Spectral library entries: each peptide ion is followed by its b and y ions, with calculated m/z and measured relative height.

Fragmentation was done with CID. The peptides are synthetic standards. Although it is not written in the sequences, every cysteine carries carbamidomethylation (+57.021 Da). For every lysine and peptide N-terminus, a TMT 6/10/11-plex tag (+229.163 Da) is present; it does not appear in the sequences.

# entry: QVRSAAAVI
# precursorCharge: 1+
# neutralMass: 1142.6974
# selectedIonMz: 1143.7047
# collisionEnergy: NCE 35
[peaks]
[1012.610,100.0] (b8)
[913.542,39.7] (b7)
[842.505,14.1] (b6)
[786.483,11.5] (y8)
[771.467,12.8] (b5)
[700.430,10.3] (b4)
[687.415,7.7] (y7)
[613.398,28.2] (b3)
[457.297,20.5] (b2)
[358.229,24.4] (b1)

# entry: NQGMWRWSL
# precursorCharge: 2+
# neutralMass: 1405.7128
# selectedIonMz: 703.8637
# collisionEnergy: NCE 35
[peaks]
[1188.593,1.0] (b7)
[1063.514,18.0] (y8)
[1002.514,5.0] (b6)
[935.456,29.0] (y7)
[878.434,6.0] (y6)
[846.413,29.0] (b5)
[747.394,13.0] (y5)
[660.334,63.0] (b4)
[638.316,89.0] (b8++)
[594.800,18.0] (b7++)
[561.314,9.0] (y4)
[532.261,9.0] (y8++)
[529.293,18.0] (b3)
[501.761,100.0] (b6++)
[472.272,25.0] (b2)
[405.213,3.0] (y3)
[344.213,20.0] (b1)
[219.134,2.0] (y2)

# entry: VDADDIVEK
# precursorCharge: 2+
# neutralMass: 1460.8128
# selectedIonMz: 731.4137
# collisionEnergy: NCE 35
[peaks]
[1133.589,36.0] (y8)
[1086.552,35.0] (b8)
[1018.562,70.0] (y7)
[957.509,24.0] (b7)
[947.525,15.0] (y6)
[858.441,24.0] (b6)
[832.498,68.0] (y5)
[745.357,100.0] (b5)
[630.330,78.0] (b4)
[604.387,29.0] (y3)
[515.303,11.0] (b3)
[505.318,32.0] (y2)
[444.266,83.0] (b2)
[376.276,40.0] (y1)
[359.239,2.0] (y4++)
[329.239,17.0] (b1)

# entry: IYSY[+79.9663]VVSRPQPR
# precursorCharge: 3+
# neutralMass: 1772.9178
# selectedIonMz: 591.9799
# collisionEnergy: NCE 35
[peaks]
[1121.548,3.0] (b7)
[1034.516,44.0] (b6)
[938.553,1.0] (y8)
[935.448,37.0] (b5)
[839.485,2.0] (y7)
[836.379,18.0] (b4)
[800.410,18.0] (b11++)
[751.884,90.0] (b10++)
[740.416,4.0] (y6)
[716.343,60.0] (y11++)
[687.855,5.0] (b9++)
[653.384,3.0] (y5)
[639.328,57.0] (b8++)
[634.811,12.0] (y10++)
[593.350,1.0] (b3)
[506.318,19.0] (b2)
[497.283,100.0] (y4)
[469.780,8.0] (y8++)
[420.246,18.0] (y7++)
[400.230,2.0] (y3)
[370.712,66.0] (y6++)
[343.254,20.0] (b1)
[327.196,15.0] (y5++)
[272.172,20.0] (y2)
[249.145,4.0] (y4++)
[175.119,2.0] (y1)

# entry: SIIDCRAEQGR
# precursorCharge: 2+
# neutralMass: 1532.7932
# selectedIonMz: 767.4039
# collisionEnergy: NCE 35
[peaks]
[1359.689,5.0] (b10)
[1174.609,16.0] (b8)
[1104.521,2.0] (y9)
[1045.566,2.0] (b7)
[991.437,3.0] (y8)
[974.529,4.0] (b6)
[876.410,62.0] (y7)
[818.428,2.0] (b5)
[716.380,3.0] (y6)
[680.348,10.0] (b10++)
[658.397,100.0] (b4)
[651.837,2.0] (b9++)
[587.808,4.0] (b8++)
[560.279,7.0] (y5)
[552.764,2.0] (y9++)
[543.370,6.0] (b3)
[489.242,2.0] (y4)
[438.709,11.0] (y7++)
[430.286,5.0] (b2)
[360.199,11.0] (y3)
[317.202,3.0] (b1)

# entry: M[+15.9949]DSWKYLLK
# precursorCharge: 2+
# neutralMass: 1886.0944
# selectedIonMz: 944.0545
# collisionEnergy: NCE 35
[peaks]
[1511.833,27.0] (b8)
[1510.903,12.0] (y8)
[1398.749,14.0] (b7)
[1395.876,49.0] (y7)
[1308.844,5.0] (y6)
[1285.665,5.0] (b6)
[1122.765,24.0] (y5)
[765.507,24.0] (y4)
[755.955,22.0] (y8++)
[699.878,17.0] (b7++)
[698.442,100.0] (y7++)
[654.926,7.0] (y6++)
[643.336,3.0] (b6++)
[602.444,14.0] (y3)
[579.265,3.0] (b3)
[561.805,2.0] (b5++)
[492.233,18.0] (b2)
[489.360,21.0] (y2)
[377.206,6.0] (b1)
[376.276,33.0] (y1)

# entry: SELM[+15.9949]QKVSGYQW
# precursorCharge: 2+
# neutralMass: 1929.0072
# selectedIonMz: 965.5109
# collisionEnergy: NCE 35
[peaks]
[1290.749,13.3] (b7)
[1096.599,6.7] (y7)
[863.466,100.0] (b11++)
[799.437,33.3] (b10++)
[717.905,13.3] (b9++)
[689.394,13.3] (b8++)
[686.350,13.3] (y9++)
[645.878,13.3] (b7++)
[559.329,6.7] (b3)
[446.245,13.3] (b2)

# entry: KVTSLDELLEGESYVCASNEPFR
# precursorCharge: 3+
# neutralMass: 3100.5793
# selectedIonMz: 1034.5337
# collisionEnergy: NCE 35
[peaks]
[1999.907,2.0] (y17)
[1870.864,1.0] (y16)
[1773.005,1.0] (b12)
[1757.780,3.0] (y15)
[1644.696,14.0] (y14)
[1643.962,2.0] (b11)
[1586.941,10.0] (b10)
[1515.653,34.0] (y13)
[1464.241,3.0] (b22++)
[1458.632,14.0] (y12)
[1457.898,11.0] (b9)
[1390.707,1.0] (b21++)
[1344.814,12.0] (b8)
[1342.180,72.0] (b20++)
[1329.589,39.0] (y11)
[1277.659,24.0] (b19++)
[1258.087,2.0] (y22++)
[1242.557,29.0] (y10)
[1231.730,8.0] (b7)
[1220.638,15.0] (b18++)
[1177.122,31.0] (b17++)
[1158.028,3.0] (y20++)
[1141.603,31.0] (b16++)
[1102.687,13.0] (b6)
[1079.494,55.0] (y9)
[1061.588,61.0] (b15++)
[1057.970,2.0] (y18++)
[1012.054,32.0] (b14++)
[987.660,8.0] (b5)
[980.425,88.0] (y8)
[935.936,4.0] (y16++)
[930.522,66.0] (b13++)
[887.006,93.0] (b12++)
[879.394,6.0] (y15++)
[874.576,5.0] (b4)
[822.852,45.0] (y14++)
[820.395,23.0] (y7)
[793.974,100.0] (b10++)
[787.544,4.0] (b3)
[758.330,2.0] (y13++)
[749.358,32.0] (y6)
[729.453,62.0] (b9++)
[686.497,2.0] (b2)
[672.911,71.0] (b8++)
[662.326,11.0] (y5)
[616.369,60.0] (b7++)
[587.428,3.0] (b1)
[551.847,50.0] (b6++)
[548.283,8.0] (y4)
[494.334,2.0] (b5++)
[490.716,2.0] (y8++)
[437.792,3.0] (b4++)
[419.240,20.0] (y3)
[394.276,1.0] (b3++)

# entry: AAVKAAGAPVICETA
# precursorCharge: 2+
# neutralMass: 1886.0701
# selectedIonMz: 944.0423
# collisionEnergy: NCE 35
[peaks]
[1586.877,2.0] (y14)
[1567.939,2.0] (b12)
[1515.840,2.0] (y13)
[1416.772,5.0] (y12)
[1407.909,16.0] (b11)
[1294.825,14.0] (b10)
[1098.703,72.0] (b8)
[1059.514,2.0] (y11)
[1027.666,18.0] (b7)
[988.477,2.0] (y10)
[970.645,21.0] (b6)
[917.440,4.0] (y9)
[899.608,100.0] (b5)
[860.418,5.0] (y8)
[848.995,74.0] (b13++)
[828.571,32.0] (b4)
[789.381,27.0] (y7)
[784.473,41.0] (b12++)
[758.424,2.0] (y13++)
[708.890,1.0] (y12++)
[704.458,54.0] (b11++)
[647.916,56.0] (b10++)
[598.382,11.0] (b9++)
[593.260,3.0] (y5)
[549.855,35.0] (b8++)
[514.337,9.0] (b7++)
[480.176,5.0] (y4)
[471.313,6.0] (b3)
[372.244,3.0] (b2)
[301.207,2.0] (b1)

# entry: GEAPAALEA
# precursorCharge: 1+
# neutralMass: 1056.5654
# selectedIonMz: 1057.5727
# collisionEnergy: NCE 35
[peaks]
[968.525,100.0] (b8)
[839.482,78.0] (b7)
[726.398,70.0] (b6)
[655.361,33.0] (b5)
[642.346,3.0] (y7)
[584.324,7.0] (b4)
[571.309,8.0] (y6)
[487.271,39.0] (b3)
[416.234,26.0] (b2)